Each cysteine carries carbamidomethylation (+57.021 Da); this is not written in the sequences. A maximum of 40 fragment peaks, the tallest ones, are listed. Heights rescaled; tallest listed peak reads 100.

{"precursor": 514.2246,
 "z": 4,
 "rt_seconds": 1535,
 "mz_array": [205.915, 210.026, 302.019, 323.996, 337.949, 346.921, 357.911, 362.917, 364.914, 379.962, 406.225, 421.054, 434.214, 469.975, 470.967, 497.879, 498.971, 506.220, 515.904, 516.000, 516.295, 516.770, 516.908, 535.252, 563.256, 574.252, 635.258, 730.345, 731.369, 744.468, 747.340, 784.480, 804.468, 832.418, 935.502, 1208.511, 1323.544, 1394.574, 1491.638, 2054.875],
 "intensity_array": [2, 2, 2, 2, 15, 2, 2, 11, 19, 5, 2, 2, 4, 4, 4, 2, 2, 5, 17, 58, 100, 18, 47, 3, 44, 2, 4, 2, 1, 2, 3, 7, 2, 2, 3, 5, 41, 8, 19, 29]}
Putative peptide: GRGYEPADSRQSDEDESR
Assignment confidence: fairly confident
Molecular formula: C80H124N28O36; Error: -1.9 ppm; Cleavages seen: 7 of 17; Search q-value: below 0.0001; Residues the ladder does not order: G1-Y4, S9-D13, D15-R18
Assigned peaks:
- 563.256: b5
- 1323.544: y11
- 1491.638: y13
- 1394.574: y12
- 1208.511: y10
- 506.220: y4
- 434.214: b4
- 635.258: y5
- 497.879: y13 3+

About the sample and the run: In terms of species, the sample is from Pseudomonas fluorescens. Recorded for this sample: material: cells; medium: BHI broth; time: 24 h growth; extract: whole-cell lysate, tryptic digest. The peptides result from digestion with trypsin. Measurements were performed with TripleTOF 6600 as the instrument.